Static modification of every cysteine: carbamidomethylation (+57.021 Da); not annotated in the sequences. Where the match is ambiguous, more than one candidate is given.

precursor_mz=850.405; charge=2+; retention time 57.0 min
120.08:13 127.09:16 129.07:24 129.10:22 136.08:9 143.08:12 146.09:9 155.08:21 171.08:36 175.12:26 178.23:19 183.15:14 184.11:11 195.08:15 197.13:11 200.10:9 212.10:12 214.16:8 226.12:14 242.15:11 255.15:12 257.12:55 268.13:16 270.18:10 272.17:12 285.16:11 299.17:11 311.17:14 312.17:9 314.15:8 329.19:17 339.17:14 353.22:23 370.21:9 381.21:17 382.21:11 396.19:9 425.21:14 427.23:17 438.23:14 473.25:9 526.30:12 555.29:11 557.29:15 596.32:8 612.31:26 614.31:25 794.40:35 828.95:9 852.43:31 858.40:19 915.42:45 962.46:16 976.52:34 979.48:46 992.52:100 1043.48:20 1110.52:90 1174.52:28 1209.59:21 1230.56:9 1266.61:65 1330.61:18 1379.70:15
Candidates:
1) GAQLGVMQGPM(+15.99)GPMGPR (prob. 0.60)
2) GAQLGVMQGP(+15.99)MGPMGPR (prob. 0.30)
From protein: Collagen alpha-1(II) chain (COL2A1, P02458)
Residues: 193-209
Marked peaks (best match): 175.12 is y1+; 272.17 is y2+; 329.19 is y3+; 557.29 is y5+; 614.31 is y6+; 858.40 is y8+; 915.42 is y9+; 1043.48 is y10+; 1174.52 is y11+; 1330.61 is y13+; 129.07 is b2+; 257.12 is b3+; 370.21 is b4+; 427.23 is b5+; 526.30 is b6+; 255.15 is y2-NH3+; 312.17 is y3-NH3+; 794.40 is y8-CH4SO+; 979.48 is y10-CH4SO+; 1110.52 is y11-CH4SO+; 1209.59 is y12-CH4SO+; 1266.61 is y13-CH4SO+; 1379.70 is y14-CH4SO+; 270.18 is internal LGV; 299.17 is internal QLG

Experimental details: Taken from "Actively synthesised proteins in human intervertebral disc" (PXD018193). Species sampled: Homo sapiens. The study examines newly synthesised proteins in human intervertebral disc tissue to compare young (scoliosis surgery) and aged degenerated discs. Nucleus pulposus and annulus fibrosus explants were cultured ex vivo with heavy arginine and lysine so that only newly made proteins carry the label. Proteins were subjected to digestion with trypsin. Mass spectrometer: Orbitrap Fusion Lumos. Fragmentation method: HCD.